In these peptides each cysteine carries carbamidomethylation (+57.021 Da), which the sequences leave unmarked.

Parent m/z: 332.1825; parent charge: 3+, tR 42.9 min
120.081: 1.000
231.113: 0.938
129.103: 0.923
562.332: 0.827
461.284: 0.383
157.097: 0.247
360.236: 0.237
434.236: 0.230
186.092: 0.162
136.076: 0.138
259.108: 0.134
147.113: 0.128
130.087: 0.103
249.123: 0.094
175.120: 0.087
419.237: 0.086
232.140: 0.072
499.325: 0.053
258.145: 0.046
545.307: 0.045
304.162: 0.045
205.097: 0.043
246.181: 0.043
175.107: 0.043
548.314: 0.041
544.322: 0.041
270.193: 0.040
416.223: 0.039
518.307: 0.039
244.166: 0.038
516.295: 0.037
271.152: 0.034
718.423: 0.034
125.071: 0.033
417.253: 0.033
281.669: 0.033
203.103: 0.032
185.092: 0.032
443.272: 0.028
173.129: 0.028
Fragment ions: 147.113: y1 +K | 360.236: y3 +GR | 461.284: y4 +T | 562.332: y5 +T | 281.669: y5^2 | 718.423: y7 +GV | 129.103: y1-18 | 130.087: y1-17 | 443.272: y4-18 | 544.322: y5-18 | 545.307: y5-17 | 259.108: b2-18 | 249.123: a2 | 157.097: int GV | 175.107: int TT-28 | 185.092: int TT-18 | 203.103: int TT | 205.097: int FG | 258.145: int GVT | 416.223: int TTGR | 120.081: F immonium
Interpretation: EFGVTTGRK, 99%
Modified residues: none | Theoretical neutral mass: 993.5243 Da | Precursor mass error: +1.3 ppm | Bond coverage: 5 of 8 | From protein: Adenylosuccinate synthetase isozyme 2 (ADSS2, P30520) | Residues: 327-335 | Species: Homo sapiens | Measured neutral mass: 993.526 Da | Residues whose order the peaks leave open: E1-F2, G3-V4, G7-R8

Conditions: Biological source: Homo sapiens. Digestion of the proteins employed trypsin. Spectra were acquired by HCD fragmentation.